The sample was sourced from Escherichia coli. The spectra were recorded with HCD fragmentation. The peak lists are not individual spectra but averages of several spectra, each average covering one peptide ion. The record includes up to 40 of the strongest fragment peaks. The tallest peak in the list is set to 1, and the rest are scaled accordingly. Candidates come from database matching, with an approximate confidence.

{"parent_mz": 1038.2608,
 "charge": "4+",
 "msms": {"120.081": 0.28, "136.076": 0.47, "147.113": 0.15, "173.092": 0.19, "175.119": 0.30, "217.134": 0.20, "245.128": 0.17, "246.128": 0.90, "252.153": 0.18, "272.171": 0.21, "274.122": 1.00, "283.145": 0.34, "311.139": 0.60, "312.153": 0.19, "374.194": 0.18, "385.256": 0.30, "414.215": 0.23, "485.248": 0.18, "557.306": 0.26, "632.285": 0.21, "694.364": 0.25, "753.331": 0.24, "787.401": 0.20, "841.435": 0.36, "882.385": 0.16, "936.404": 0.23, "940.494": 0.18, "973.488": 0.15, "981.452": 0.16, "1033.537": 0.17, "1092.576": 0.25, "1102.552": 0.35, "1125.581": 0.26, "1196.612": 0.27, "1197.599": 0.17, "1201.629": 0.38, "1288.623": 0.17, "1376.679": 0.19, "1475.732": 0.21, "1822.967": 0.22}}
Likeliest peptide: C(cam)LVPFGLHHIWN(deam)VPFQMQIGEYTNAAGQVFHGDIPR, very likely
Modifications: carbamidomethylation on C1 and deamidation on N12 | Elemental formula: C191H277N51O50S2 | Monoisotopic mass: 4149.0142 Da | Intensity explained: 57% | Backbone bonds with an ion: 12 of 35 | Order not shown by the fragments: C1-L2, V3-N12, P14-A25, G27-Q28, G32-D33
Assignments:
120.08 F immonium
136.08 Y immonium
175.12 y(1)
217.13 int PF-CO
245.13 int PF
246.13 a(2)
272.17 y(2)
274.12 b(2)
312.15 int N(deam)VP
385.26 y(3)
557.31 y(5)
632.29 int PFQMQ
694.36 y(6)
841.44 y(7)
940.49 y(8)
1125.58 y(10)
1196.61 y(11)
1197.60 y(11) iso1
1288.62 y(23)++
1475.73 b(12)